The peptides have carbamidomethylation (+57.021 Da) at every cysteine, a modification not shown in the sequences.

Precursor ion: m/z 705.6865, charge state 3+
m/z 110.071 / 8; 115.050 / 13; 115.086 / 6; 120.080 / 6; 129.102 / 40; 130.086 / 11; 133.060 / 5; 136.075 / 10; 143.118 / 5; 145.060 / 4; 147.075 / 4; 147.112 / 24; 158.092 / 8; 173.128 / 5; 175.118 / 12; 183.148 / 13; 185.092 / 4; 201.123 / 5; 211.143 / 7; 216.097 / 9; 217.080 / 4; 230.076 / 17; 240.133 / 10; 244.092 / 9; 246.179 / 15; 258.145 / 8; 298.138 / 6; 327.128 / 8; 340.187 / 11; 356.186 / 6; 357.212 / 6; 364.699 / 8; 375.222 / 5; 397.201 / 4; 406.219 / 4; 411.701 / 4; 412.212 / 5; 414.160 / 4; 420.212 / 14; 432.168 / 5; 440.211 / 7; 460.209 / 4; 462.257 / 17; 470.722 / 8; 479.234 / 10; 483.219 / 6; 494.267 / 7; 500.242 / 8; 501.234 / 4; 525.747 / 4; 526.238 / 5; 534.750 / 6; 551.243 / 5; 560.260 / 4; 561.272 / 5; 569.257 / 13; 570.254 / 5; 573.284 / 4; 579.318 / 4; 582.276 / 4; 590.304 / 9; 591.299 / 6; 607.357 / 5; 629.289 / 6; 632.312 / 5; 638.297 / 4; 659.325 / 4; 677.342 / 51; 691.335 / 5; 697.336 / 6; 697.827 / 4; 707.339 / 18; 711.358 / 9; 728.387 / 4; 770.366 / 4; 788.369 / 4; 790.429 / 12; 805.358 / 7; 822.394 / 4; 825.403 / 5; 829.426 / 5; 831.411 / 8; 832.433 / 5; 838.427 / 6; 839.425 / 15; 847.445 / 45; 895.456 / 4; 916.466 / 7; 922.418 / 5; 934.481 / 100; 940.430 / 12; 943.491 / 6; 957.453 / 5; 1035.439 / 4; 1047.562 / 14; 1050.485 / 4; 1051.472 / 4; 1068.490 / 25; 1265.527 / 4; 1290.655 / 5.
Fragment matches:
147.112 → y1
246.179 → y2
375.222 → y3
462.257 → y4
590.304 → y5
677.342 → y6
790.429 → y7
847.445 → y8
934.481 → y9
1047.562 → y10
1290.655 → y12
838.427 → y15++
943.491 → y17++
115.050 → b2
230.076 → b3
327.128 → b4
440.211 → b5
569.257 → b6
825.403 → b8
940.430 → b9
470.722 → b9++
1068.490 → b10
534.750 → b10++
591.299 → b11++
129.102 → y1-H2O
130.086 → y1-NH3
357.212 → y3-H2O
573.284 → y5-NH3
659.325 → y6-H2O
829.426 → y8-H2O
916.466 → y9-H2O
579.318 → y11-H2O++
551.243 → b6-H2O
922.418 → b9-H2O
1050.485 → b10-H2O
1051.472 → b10-NH3
525.747 → b10-H2O++
526.238 → b10-NH3++
145.060 → int SG
173.128 → int IS-CO
183.148 → int PL-CO
201.123 → int IS
211.143 → int PL
216.097 → int SQ
217.080 → int SE
240.133 → int EK-H2O
244.092 → int QD
258.145 → int EK
340.187 → int PLE
432.168 → int SQSE
500.242 → int KQDQ
711.358 → int PLEKQD
Putative peptide: GGDPLEKQDQISGLSQSEVK, firm
Mods: none; Molecular formula: C88H147N25O35; Precursor mass error: -5.4 ppm; Species: Homo sapiens

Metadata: Sampled organism(s): Homo sapiens. The sample: strain: A549; material: cell lysate immunoprecipitate; genotype: FGFR3 overexpression; extract: anti-FLAG immunoprecipitation. The enzyme used for digestion was trypsin. Acquisition details: instrument Orbitrap Exploris 480, fragmentation HCD.